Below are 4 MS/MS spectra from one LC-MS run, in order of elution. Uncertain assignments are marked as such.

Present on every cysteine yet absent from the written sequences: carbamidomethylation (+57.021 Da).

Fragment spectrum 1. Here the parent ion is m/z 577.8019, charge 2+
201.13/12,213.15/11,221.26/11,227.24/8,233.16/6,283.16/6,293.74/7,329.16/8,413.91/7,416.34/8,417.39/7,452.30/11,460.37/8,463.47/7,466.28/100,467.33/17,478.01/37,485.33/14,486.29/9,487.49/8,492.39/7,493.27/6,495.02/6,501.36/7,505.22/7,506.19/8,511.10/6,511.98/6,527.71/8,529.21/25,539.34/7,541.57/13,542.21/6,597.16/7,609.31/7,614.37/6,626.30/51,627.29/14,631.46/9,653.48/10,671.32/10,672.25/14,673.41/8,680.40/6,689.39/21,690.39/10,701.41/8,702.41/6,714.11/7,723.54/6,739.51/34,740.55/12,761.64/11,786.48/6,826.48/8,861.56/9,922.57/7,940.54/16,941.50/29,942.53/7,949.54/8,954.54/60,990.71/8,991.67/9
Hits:
#1 TVSQICPPPR, probability 99%
Assignments: 466.28 is y_4 | 954.54 is y_8 | 626.30 is y_5 | 478.01 is y_8++ | 739.51 is y_6 | 529.21 is b_5 | 689.39 is b_6 | 467.33 is y_4 isotope | 627.29 is y_5 isotope | 672.25 is b_6-NH3 | 740.55 is y_6 isotope | 201.13 is b_2 | 690.39 is b_6 isotope | 671.32 is b_6-H2O | 416.34 is b_4 | 673.41 is b_6-NH3 isotope | 501.36 is a_5 | 609.31 is y_5-NH3 | 786.48 is b_7

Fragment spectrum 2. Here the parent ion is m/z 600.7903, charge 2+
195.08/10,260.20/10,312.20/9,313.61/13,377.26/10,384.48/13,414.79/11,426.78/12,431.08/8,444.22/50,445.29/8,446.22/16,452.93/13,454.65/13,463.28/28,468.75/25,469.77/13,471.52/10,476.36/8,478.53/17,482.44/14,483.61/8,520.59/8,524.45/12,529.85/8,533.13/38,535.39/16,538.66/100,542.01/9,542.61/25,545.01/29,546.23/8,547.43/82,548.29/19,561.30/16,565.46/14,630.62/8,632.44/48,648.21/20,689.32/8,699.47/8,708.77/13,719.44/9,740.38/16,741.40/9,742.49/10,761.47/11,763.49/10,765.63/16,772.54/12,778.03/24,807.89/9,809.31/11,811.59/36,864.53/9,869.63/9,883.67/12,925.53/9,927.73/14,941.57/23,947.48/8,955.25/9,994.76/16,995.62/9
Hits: not identified

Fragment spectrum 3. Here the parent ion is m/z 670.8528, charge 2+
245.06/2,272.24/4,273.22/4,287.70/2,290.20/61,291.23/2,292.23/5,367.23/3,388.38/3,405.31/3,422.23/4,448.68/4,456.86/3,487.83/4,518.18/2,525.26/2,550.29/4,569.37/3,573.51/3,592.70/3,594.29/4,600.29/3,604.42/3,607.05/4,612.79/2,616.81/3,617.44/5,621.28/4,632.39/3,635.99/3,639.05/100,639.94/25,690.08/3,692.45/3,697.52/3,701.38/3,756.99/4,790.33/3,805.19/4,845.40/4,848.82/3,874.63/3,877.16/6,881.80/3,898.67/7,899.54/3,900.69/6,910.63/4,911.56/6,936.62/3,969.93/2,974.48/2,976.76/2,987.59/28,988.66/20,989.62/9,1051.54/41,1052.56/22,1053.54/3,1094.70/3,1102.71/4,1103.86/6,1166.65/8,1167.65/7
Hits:
#1 [-17.0265]-QVRPM[+15.9949]LLVDDR, probability 80%
Assignments: 290.20 is y_2 | 1051.54 is b_9 | 1052.56 is b_9 isotope | 1166.65 is b_10 | 1167.65 is b_10 isotope | 617.44 is y_5 | 272.24 is y_2-H2O | 594.29 is b_5-NH3 | 367.23 is b_3 | 405.31 is y_3 | 600.29 is y_5-NH3 | 936.62 is b_8 | 974.48 is y_8

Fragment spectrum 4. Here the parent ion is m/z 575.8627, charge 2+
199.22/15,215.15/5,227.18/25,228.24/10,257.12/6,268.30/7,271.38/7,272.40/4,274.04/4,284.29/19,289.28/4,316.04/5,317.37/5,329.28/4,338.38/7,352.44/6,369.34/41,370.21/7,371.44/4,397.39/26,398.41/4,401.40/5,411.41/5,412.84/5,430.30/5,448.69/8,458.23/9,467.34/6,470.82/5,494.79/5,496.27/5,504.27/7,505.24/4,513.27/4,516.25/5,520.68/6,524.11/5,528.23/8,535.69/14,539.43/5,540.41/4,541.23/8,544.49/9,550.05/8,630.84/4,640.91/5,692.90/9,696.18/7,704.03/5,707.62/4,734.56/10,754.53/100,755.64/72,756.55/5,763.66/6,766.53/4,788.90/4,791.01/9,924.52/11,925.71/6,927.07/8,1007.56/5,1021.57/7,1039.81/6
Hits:
#1 LIGIPLPTAQK, probability 60%
Assignments: 754.53 is y_7 | 369.34 is a_4 | 397.39 is b_4 | 227.18 is b_2 | 284.29 is b_3 | 199.22 is a_2 | 924.52 is y_9 | 544.49 is y_5 | 925.71 is y_9 isotope | 430.30 is y_4-NH3 | 398.41 is b_4 isotope

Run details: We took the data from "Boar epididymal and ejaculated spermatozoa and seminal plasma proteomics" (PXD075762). The sample is from Sus scrofa domesticus. Conditions of this sample: strain: Pietrain; material: epididymal spermatozoa; health: mature fertile; fraction: gel band 19; extract: SDS extraction, SDS-PAGE in-gel tryptic digest. Proteins were cut into peptides with trypsin. Spectra were acquired by CID fragmentation; the instrument was LTQ Orbitrap Velos. The fragment scans are low resolution (about ±0.5 m/z).